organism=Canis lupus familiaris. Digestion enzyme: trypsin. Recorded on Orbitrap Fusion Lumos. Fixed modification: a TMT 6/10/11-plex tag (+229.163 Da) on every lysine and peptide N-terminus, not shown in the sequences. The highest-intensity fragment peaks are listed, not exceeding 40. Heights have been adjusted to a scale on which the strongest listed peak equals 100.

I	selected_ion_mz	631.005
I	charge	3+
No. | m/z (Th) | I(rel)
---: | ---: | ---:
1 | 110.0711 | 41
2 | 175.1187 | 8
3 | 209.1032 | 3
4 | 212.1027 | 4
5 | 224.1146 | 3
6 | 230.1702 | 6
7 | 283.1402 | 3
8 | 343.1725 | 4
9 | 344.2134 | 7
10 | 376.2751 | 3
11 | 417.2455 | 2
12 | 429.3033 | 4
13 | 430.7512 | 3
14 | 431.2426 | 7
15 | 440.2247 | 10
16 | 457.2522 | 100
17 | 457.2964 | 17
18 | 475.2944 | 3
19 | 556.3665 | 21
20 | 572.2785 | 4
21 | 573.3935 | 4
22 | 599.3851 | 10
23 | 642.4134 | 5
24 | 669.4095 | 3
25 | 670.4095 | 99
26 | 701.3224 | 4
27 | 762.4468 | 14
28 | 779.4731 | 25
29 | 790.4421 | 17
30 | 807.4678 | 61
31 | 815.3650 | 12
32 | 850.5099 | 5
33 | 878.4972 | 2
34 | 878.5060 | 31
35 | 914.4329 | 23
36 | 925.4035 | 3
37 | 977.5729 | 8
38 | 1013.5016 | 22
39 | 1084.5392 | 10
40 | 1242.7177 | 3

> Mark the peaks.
{"110.0711": "Imm-H", "175.1187": "y1", "209.1032": "int HA", "212.1027": "int PN", "230.1702": "whole tag", "283.1402": "int PNA", "343.1725": "y3-NH3", "344.2134": "b1", "429.3033": "a2", "430.7512": "b6-H2O(2+)", "431.2426": "b6-NH3(2+)", "440.2247": "y4-NH3", "457.2522": "y4", "457.2964": "b2", "556.3665": "b3", "572.2785": "y5", "642.4134": "a4", "670.4095": "b4", "701.3224": "y6", "779.4731": "a5", "790.4421": "b5-NH3", "807.4678": "b5", "815.3650": "y7", "850.5099": "a6", "878.5060": "b6", "914.4329": "y8", "977.5729": "b7", "1013.5016": "y9", "1084.5392": "y10"}

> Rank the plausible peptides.
  NIVNHAVVNEDPNAR, near certain

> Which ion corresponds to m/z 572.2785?
m/z 572.2785 is identified as y5, representing the last 5 residues (DPNAR), charge 1+.

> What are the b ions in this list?
b1, b2, b3, b4, b5, b6 and b7.

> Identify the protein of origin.
Kinesin family member 13B (KIF13B, A0A8I3PL23), residues 408 to 422; the same sequence is also encoded elsewhere (other genes: 5).